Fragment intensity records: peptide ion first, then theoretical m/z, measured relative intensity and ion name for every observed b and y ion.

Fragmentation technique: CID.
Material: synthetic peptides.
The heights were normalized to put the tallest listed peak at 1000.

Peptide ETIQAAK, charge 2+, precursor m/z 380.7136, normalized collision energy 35
```text
147.113 / 1000 (y1)
209.126 / 10 (y4^2)
218.150 / 57 (y2)
231.098 / 334 (b2)
289.187 / 231 (y3)
316.192 / 193 (y6^2)
344.182 / 122 (b3)
417.246 / 92 (y4)
472.240 / 39 (b4)
530.330 / 669 (y5)
543.277 / 16 (b5)
614.314 / 333 (b6)
631.377 / 259 (y6)
```

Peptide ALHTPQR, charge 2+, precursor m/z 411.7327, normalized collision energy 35
```text
175.119 / 53 (y1)
185.128 / 48 (b2)
212.121 / 13 (b4^2)
251.143 / 27 (y4^2)
260.648 / 17 (b5^2)
303.178 / 16 (y2)
319.672 / 1000 (y5^2)
322.187 / 238 (b3)
376.214 / 70 (y6^2)
400.230 / 261 (y3)
423.235 / 112 (b4)
501.278 / 328 (y4)
520.288 / 11 (b5)
638.337 / 117 (y5)
648.346 / 27 (b6)
751.421 / 3 (y6)
```

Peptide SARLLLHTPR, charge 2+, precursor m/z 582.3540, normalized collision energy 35
```text
175.119 / 142 (y1)
271.176 / 35 (b5^2)
272.172 / 390 (y2)
312.185 / 52 (y5^2)
315.178 / 350 (b3)
368.727 / 59 (y6^2)
373.219 / 264 (y3)
396.248 / 105 (b7^2)
425.269 / 179 (y7^2)
428.262 / 97 (b4)
446.772 / 167 (b8^2)
495.298 / 508 (b9^2)
503.319 / 307 (y8^2)
510.278 / 461 (y4)
538.838 / 126 (y9^2)
541.346 / 246 (b5)
623.362 / 477 (y5)
654.430 / 268 (b6)
736.446 / 490 (y6)
791.489 / 452 (b7)
849.531 / 1000 (y7)
892.536 / 463 (b8)
989.589 / 199 (b9)
1005.632 / 5 (y8)
1076.669 / 1 (y9)
```

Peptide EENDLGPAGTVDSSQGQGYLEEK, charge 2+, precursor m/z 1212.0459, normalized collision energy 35
```text
373.135 / 7 (b3)
405.198 / 48 (y3)
488.162 / 19 (b4)
518.282 / 225 (y4)
601.246 / 90 (b5)
613.288 / 11 (y11^2)
658.268 / 78 (b6)
681.345 / 107 (y5)
720.336 / 40 (y13^2)
738.367 / 480 (y6)
755.321 / 13 (b7)
799.371 / 23 (y15^2)
826.358 / 106 (b8)
866.425 / 98 (y7)
883.379 / 370 (b9)
883.416 / 370 (y17^2)
911.926 / 614 (y18^2)
923.447 / 685 (y8)
968.468 / 417 (y19^2)
984.427 / 56 (b10)
1025.982 / 80 (y20^2)
1051.505 / 169 (y9)
1083.003 / 431 (y21^2)
1083.495 / 431 (b11)
1138.537 / 515 (y10)
1147.525 / 124 (y22^2)
1198.522 / 181 (b12)
1225.570 / 626 (y11)
1285.554 / 65 (b13)
1340.596 / 1000 (y12)
1372.586 / 40 (b14)
1439.665 / 434 (y13)
1500.645 / 121 (b15)
1540.713 / 307 (y14)
1557.666 / 28 (b16)
1597.734 / 693 (y15)
1668.771 / 118 (y16)
1685.725 / 114 (b17)
1742.746 / 27 (b18)
1765.824 / 603 (y17)
1822.845 / 836 (y18)
1905.810 / 106 (b19)
1935.929 / 44 (y19)
```

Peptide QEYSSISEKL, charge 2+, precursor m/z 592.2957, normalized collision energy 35
```text
258.108 / 99 (b2)
260.197 / 192 (y2)
382.213 / 3 (y7^2)
389.239 / 86 (y3)
421.172 / 53 (b3)
463.745 / 175 (y8^2)
476.271 / 1000 (y4)
508.204 / 24 (b4)
526.748 / 187 (b9^2)
528.266 / 21 (y9^2)
676.388 / 308 (y6)
708.320 / 43 (b6)
763.420 / 301 (y7)
795.352 / 40 (b7)
924.395 / 61 (b8)
926.483 / 274 (y8)
1052.490 / 21 (b9)
1055.526 / 6 (y9)
```

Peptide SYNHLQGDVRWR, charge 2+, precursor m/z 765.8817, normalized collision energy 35
```text
251.103 / 9 (b2)
361.198 / 83 (y2)
365.146 / 26 (b3)
372.177 / 3 (b6^2)
458.201 / 15 (b8^2)
458.741 / 15 (y7^2)
502.204 / 115 (b4)
507.736 / 4 (b9^2)
515.283 / 17 (y8^2)
517.299 / 22 (y3)
583.812 / 137 (y9^2)
585.786 / 20 (b10^2)
615.289 / 246 (b5)
616.368 / 1000 (y4)
640.834 / 86 (y10^2)
678.826 / 31 (b11^2)
722.366 / 67 (y11^2)
731.395 / 32 (y5)
743.347 / 206 (b6)
788.416 / 55 (y6)
800.369 / 30 (b7)
915.396 / 798 (b8)
916.475 / 331 (y7)
1014.464 / 47 (b9)
1029.559 / 47 (y8)
1166.618 / 2 (y9)
1170.565 / 62 (b10)
1280.661 / 4 (y10)
1356.644 / 64 (b11)
```

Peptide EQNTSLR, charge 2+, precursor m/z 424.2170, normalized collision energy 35
```text
175.119 / 198 (y1)
258.108 / 80 (b2)
288.203 / 256 (y2)
295.666 / 73 (y5^2)
372.151 / 97 (b3)
375.235 / 1000 (y3)
473.199 / 79 (b4)
476.283 / 271 (y4)
560.231 / 62 (b5)
590.326 / 279 (y5)
673.315 / 80 (b6)
718.384 / 23 (y6)
```

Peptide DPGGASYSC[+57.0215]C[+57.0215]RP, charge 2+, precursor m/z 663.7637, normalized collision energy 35
```text
213.087 / 10 (b2)
270.108 / 74 (b3)
272.172 / 35 (y2)
327.130 / 59 (b4)
398.167 / 147 (b5)
432.202 / 50 (y3)
465.184 / 15 (y7^2)
485.199 / 114 (b6)
529.213 / 72 (y9^2)
557.724 / 94 (y10^2)
592.233 / 164 (y4)
606.232 / 1000 (b11^2)
606.250 / 1000 (y11^2)
648.262 / 134 (b7)
679.265 / 263 (y5)
735.294 / 57 (b8)
842.328 / 176 (y6)
895.325 / 33 (b9)
929.360 / 376 (y7)
1000.398 / 97 (y8)
1055.356 / 26 (b10)
1057.419 / 74 (y9)
1114.440 / 44 (y10)
1211.457 / 54 (b11)
1211.493 / 54 (y11)
```

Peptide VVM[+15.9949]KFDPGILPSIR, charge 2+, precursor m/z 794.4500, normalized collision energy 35
```text
288.203 / 2 (y2)
346.180 / 51 (b3)
375.235 / 20 (y3)
378.242 / 3 (y7^2)
417.215 / 9 (b7^2)
426.769 / 2 (y8^2)
472.288 / 162 (y4)
474.274 / 73 (b4)
484.282 / 7 (y9^2)
502.268 / 15 (b9^2)
585.372 / 193 (y5)
607.336 / 5 (b11^2)
621.343 / 109 (b5)
650.852 / 3 (b12^2)
695.382 / 168 (y12^2)
698.456 / 42 (y6)
707.394 / 17 (b13^2)
736.370 / 512 (b6)
744.916 / 76 (y13^2)
755.477 / 17 (y7)
833.423 / 9 (b7)
852.530 / 1000 (y8)
890.444 / 12 (b8)
967.557 / 199 (y9)
1003.528 / 90 (b9)
1114.625 / 228 (y10)
1116.612 / 109 (b10)
1213.665 / 6 (b11)
1242.720 / 69 (y11)
1300.697 / 6 (b12)
1389.756 / 14 (y12)
1413.781 / 35 (b13)
```

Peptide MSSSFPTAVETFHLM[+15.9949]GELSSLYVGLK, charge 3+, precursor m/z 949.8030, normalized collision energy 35
```text
290.179 / 18 (y5^2)
306.112 / 58 (b3)
317.218 / 88 (y3)
390.237 / 52 (y7^2)
393.144 / 97 (b4)
416.287 / 166 (y4)
433.753 / 60 (y8^2)
540.212 / 509 (b5)
579.350 / 131 (y5)
583.327 / 112 (y11^2)
637.265 / 319 (b6)
692.434 / 158 (y6)
711.822 / 43 (b13^2)
713.387 / 103 (y13^2)
738.313 / 155 (b7)
779.466 / 321 (y7)
809.350 / 157 (b8)
866.498 / 697 (y8)
905.974 / 1000 (y16^2)
908.418 / 181 (b9)
934.913 / 511 (b17^2)
970.495 / 983 (y17^2)
979.582 / 394 (y9)
991.455 / 256 (b18^2)
1034.971 / 123 (b19^2)
1037.461 / 605 (b10)
1055.548 / 579 (y19^2)
1078.487 / 197 (b20^2)
1106.072 / 478 (y20^2)
1108.625 / 191 (y10)
1138.509 / 400 (b11)
1165.646 / 579 (y11)
1216.561 / 175 (b22^2)
1266.095 / 163 (b23^2)
1285.577 / 105 (b12)
1312.682 / 322 (y12)
1351.148 / 263 (b25^2)
1358.681 / 377 (y25^2)
1422.636 / 100 (b13)
1425.766 / 69 (y13)
1535.720 / 46 (b14)
1562.825 / 64 (y14)
1709.893 / 7 (y15)
1739.777 / 5 (b16)
1810.941 / 21 (y16)
1939.983 / 7 (y17)
```

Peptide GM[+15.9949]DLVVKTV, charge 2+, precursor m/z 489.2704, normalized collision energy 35
```text
205.064 / 195 (b2)
219.134 / 267 (y2)
273.186 / 14 (y5^2)
320.091 / 119 (b3)
347.229 / 1000 (y3)
380.207 / 20 (b7^2)
387.242 / 22 (y7^2)
430.731 / 348 (b8^2)
433.175 / 272 (b4)
446.297 / 530 (y4)
460.760 / 452 (y8^2)
532.244 / 345 (b5)
545.366 / 369 (y5)
631.312 / 678 (b6)
658.450 / 91 (y6)
759.407 / 248 (b7)
773.477 / 315 (y7)
860.455 / 552 (b8)
```

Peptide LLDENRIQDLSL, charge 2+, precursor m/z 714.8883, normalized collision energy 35
```text
219.134 / 133 (y2)
227.175 / 38 (b2)
332.218 / 44 (y3)
342.202 / 60 (b3)
371.198 / 1 (b6^2)
447.245 / 84 (y4)
471.245 / 35 (b4)
479.769 / 3 (y8^2)
491.769 / 40 (b8^2)
544.291 / 2 (y9^2)
549.283 / 725 (b9^2)
575.304 / 263 (y5)
585.288 / 55 (b5)
601.804 / 31 (y10^2)
605.825 / 770 (b10^2)
649.341 / 1000 (b11^2)
658.346 / 52 (y11^2)
688.388 / 95 (y6)
741.389 / 152 (b6)
844.489 / 34 (y7)
854.473 / 439 (b7)
958.532 / 62 (y8)
982.532 / 558 (b8)
1087.574 / 38 (y9)
1097.559 / 302 (b9)
1202.601 / 130 (y10)
1210.643 / 435 (b10)
1297.675 / 18 (b11)
1315.685 / 4 (y11)
```